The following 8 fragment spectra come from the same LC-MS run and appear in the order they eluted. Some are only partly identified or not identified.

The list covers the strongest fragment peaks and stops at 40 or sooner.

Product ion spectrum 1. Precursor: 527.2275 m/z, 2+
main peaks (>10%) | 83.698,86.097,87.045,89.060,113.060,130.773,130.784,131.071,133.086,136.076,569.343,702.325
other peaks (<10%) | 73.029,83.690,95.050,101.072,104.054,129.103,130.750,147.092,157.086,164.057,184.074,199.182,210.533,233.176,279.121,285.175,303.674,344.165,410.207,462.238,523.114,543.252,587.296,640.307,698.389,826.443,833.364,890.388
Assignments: 344.165 is y(3), 587.296 is y(5), 702.325 is y(6), 833.364 is y(7), 890.388 is y(8), 104.054 is Imm-M, 136.076 is Imm-Y
Peptide candidates:
1) YGMDSRPPM [90%]
Share of listed intensity explained: 13% | Protein's organism: Homo sapiens | Neutral mass: 1052.440 Da

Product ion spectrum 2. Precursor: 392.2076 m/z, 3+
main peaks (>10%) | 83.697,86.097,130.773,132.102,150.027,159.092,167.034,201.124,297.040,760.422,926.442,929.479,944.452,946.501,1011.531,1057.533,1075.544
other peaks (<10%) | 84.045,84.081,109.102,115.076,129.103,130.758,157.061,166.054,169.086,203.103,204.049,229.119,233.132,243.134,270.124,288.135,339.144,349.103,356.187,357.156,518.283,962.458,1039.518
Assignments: 132.102 is y(1), 518.283 is y(4), 760.422 is y(6), 946.501 is y(7), 1075.544 is y(8), 229.119 is b(2), 243.134 is y(2)-H2O, 929.479 is y(7)-NH3, 1057.533 is y(8)-H2O, 201.124 is a(2), 84.045 is Imm-E-H2O, 84.081 is Imm-K-NH3, 86.097 is Imm-L/I, 159.092 is Imm-W
Peptide candidates:
1) VEWNKKEEL [99%]
Share of listed intensity explained: 50% | Neutral mass: 1173.601 Da

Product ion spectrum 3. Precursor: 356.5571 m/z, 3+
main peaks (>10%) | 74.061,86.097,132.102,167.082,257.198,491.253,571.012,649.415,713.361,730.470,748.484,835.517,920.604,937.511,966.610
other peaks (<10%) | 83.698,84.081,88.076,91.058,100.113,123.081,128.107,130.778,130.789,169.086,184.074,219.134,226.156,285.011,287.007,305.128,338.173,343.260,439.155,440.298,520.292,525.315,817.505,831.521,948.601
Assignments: 132.102 is y(1), 219.134 is y(2), 966.610 is y(9), 525.315 is b(5), 948.601 is y(9)-H2O, 831.521 is b(8)-H2O, 74.061 is a(1), 649.415 is internal PRIGPK, 84.081 is Imm-K-NH3, 86.097 is Imm-L/I
Peptide candidates:
1) TPRIGPKVSL [90%]
Share of listed intensity explained: 44% | Protein's organism: Homo sapiens | Neutral mass: 1066.649 Da

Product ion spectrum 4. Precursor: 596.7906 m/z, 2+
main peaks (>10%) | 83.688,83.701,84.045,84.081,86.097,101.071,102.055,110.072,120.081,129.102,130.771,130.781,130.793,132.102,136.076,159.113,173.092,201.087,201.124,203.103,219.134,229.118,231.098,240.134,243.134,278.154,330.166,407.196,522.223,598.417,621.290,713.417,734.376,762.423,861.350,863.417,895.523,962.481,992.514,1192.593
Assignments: 278.154 is y(2), 407.196 is y(3), 522.223 is y(4), 621.290 is y(5), 734.376 is y(6), 863.417 is y(7), 962.481 is y(8), 231.098 is b(2), 330.166 is b(3), 203.103 is a(2), 84.045 is Imm-E-H2O, 84.081 is Imm-K-NH3, 86.097 is Imm-L/I, 102.055 is Imm-E
Peptide candidates:
1) TEVEIVDEKM [99%]
Share of listed intensity explained: 39% | Protein's organism: Homo sapiens | Neutral mass: 1191.567 Da

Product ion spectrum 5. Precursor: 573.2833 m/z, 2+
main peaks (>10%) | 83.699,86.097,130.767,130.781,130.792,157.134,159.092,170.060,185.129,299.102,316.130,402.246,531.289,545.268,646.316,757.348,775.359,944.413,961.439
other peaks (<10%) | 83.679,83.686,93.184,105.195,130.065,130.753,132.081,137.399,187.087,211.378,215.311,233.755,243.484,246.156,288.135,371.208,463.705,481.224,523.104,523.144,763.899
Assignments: 246.156 is y(2), 402.246 is y(4), 531.289 is y(5), 646.316 is y(6), 775.359 is y(7), 961.439 is y(8), 481.224 is y(8)²⁺, 185.129 is b(2), 371.208 is b(3), 757.348 is y(7)-H2O, 944.413 is y(8)-NH3, 157.134 is a(2), 288.135 is internal WE-CO, 316.130 is internal WE, 86.097 is Imm-L/I, 159.092 is Imm-W
Peptide candidates:
1) ALWEDEGVRA [99%]
Share of listed intensity explained: 72% | Protein's organism: Homo sapiens | Neutral mass: 1144.552 Da

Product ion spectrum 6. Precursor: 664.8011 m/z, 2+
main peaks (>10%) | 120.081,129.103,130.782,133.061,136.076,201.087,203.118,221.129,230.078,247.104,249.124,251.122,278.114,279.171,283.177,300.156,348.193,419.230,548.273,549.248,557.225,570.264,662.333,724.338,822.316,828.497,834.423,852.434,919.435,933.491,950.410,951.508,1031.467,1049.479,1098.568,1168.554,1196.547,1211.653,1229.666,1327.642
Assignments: 133.061 is y(1), 247.104 is y(2), 549.248 is b(5), 662.333 is b(6), 919.435 is b(8), 1196.547 is b(10), 230.078 is y(2)-NH3, 251.122 is a(2), 1168.554 is a(10), 120.081 is Imm-F, 136.076 is Imm-Y
Peptide candidates:
1) FMAQALQEYNN [99%]
Share of listed intensity explained: 26% | Protein's organism: Homo sapiens | Neutral mass: 1327.588 Da

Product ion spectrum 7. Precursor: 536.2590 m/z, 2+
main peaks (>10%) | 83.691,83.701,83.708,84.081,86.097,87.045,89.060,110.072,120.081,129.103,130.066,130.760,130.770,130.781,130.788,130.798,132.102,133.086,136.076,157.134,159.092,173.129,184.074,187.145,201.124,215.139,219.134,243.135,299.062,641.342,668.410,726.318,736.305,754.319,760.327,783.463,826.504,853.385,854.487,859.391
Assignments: 219.134 is y(2), 754.319 is b(6), 853.385 is b(7), 201.124 is y(2)-H2O, 736.305 is b(6)-H2O, 726.318 is a(6), 86.097 is Imm-L/I, 110.072 is Imm-H, 159.092 is Imm-W
Peptide candidates:
1) HLDDSWVTV [90%]
Share of listed intensity explained: 29% | Protein's organism: Homo sapiens | Neutral mass: 1070.503 Da

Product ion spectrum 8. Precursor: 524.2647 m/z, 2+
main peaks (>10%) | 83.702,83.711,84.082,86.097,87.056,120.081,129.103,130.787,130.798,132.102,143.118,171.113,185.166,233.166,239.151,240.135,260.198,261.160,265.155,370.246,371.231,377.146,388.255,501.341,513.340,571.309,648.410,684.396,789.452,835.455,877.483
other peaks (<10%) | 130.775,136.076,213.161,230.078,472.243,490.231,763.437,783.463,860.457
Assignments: 86.097 is Imm-L/I, 87.056 is Imm-N
Peptide candidates:
1) TMIEINPMV [60%]
Neutral mass: 1046.515 Da
Likely also present: VLDDKLVFV (2+), giving 213.161 is b(2), 265.155 is y(2), 571.309 is b(5), 684.396 is b(6), 783.463 is b(7), 835.455 is y(7)

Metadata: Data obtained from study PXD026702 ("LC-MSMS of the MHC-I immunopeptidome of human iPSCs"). Sample species: Homo sapiens. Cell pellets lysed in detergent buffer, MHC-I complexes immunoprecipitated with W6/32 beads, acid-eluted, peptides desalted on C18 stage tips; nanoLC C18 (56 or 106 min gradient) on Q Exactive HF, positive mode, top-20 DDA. Experimental condition: strain: hiPSC22; material: cells; treatment: interferon gamma; dose: 40 ng/mL; time: 72 hours; extract: MHC class I immunoprecipitation (W6/32). Protease digestion: not performed. Analysis was carried out on Q Exactive HF.